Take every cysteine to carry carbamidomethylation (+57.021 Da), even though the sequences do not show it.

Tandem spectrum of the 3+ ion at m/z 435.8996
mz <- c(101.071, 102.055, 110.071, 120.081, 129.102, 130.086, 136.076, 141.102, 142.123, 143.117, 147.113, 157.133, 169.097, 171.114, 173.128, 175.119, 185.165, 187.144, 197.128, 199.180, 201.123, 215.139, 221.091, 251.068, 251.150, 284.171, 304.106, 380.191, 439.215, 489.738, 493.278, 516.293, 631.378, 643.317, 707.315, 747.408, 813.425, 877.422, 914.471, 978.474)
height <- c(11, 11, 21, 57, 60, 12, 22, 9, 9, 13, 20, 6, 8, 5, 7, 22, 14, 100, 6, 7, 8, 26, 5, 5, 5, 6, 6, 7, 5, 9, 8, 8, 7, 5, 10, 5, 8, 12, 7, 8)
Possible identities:
  TIITGIEM[Oxidation]FHK, 99%
Modifications: oxidation on M8
Calculated mass: 1304.6799 Da
Precursor error: -2.2 ppm
Intensity explained: 69%
Precursor neutral mass: 1304.677 Da
Peaks accounted for: a2 = 187.144, y1-H2O = 129.102, imm. F = 120.081, b2 = 215.139, imm. H = 110.071, y1 = 147.113, internal GI-CO = 143.117, y7 = 877.422, y1-NH3 = 130.086, imm. E = 102.055, y5 = 707.315, y8^2+ = 489.738, y8 = 978.474, y7-CH4SO = 813.425, y8-CH4SO = 914.471, b2-H2O = 197.128, y2 = 284.171, y7^2+ = 439.215, internal GI = 171.114, y5-CH4SO = 643.317

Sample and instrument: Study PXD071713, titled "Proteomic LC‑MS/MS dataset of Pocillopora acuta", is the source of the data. Taxon: Pocillopora acuta. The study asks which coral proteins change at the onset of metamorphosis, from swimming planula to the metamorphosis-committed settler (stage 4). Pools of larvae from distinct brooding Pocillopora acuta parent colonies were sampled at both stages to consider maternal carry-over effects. Conditions of this sample: material: whole larvae (pool of 10); time: stage 4 settler. The peptides come from proteins digested with trypsin. Mass spectrometer Q Exactive HF, fragmentation HCD.